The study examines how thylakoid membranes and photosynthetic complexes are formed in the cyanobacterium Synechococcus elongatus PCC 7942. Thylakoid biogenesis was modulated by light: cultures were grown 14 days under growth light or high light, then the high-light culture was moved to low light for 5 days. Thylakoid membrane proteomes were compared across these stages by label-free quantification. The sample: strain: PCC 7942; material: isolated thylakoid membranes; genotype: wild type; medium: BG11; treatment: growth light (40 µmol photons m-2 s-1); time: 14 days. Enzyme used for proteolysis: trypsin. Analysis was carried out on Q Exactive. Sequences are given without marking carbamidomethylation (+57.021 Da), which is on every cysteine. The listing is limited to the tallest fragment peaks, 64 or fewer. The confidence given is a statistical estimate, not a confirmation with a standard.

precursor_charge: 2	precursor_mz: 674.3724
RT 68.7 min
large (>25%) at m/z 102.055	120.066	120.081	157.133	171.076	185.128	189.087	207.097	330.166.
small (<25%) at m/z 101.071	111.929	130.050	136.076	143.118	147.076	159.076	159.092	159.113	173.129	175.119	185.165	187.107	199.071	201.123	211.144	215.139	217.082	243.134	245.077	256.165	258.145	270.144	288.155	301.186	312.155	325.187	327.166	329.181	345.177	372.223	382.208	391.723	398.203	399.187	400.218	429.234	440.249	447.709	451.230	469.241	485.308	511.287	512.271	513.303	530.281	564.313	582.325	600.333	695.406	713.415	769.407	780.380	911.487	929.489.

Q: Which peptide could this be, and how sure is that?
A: IAASGLSISELVST
Confidence in the match: firm, 99%

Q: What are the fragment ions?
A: 189.09 y(2)-H2O, 207.10 y(2), 120.07 y(1), 185.13 b(2), 157.13 a(2), 330.17 int. ISE, 102.06 y(1)-H2O, 217.08 int. SE, 582.33 b(7)-H2O, 187.11 int. VS, 400.22 b(5), 911.49 b(10)-H2O, 513.30 b(6), 201.12 int. LS, 256.17 b(3), 173.13 int. LS-CO, 199.07 int. SE-H2O, 159.11 int. VS-CO, 382.21 b(5)-H2O, 159.08 int. AS, 600.33 b(7), 329.18 int. ASGL, 695.41 b(8)-H2O, 929.49 b(10), 312.16 int. ISE-H2O, 372.22 a(5), 288.16 y(3)-H2O, 713.42 b(8), 258.15 int. SGL, 429.23 int. SELV, 243.13 int. EL, 325.19 b(4)-H2O, 345.18 int. SGLS, 485.31 a(6), 530.28 y(5)-H2O, 215.14 int. EL-CO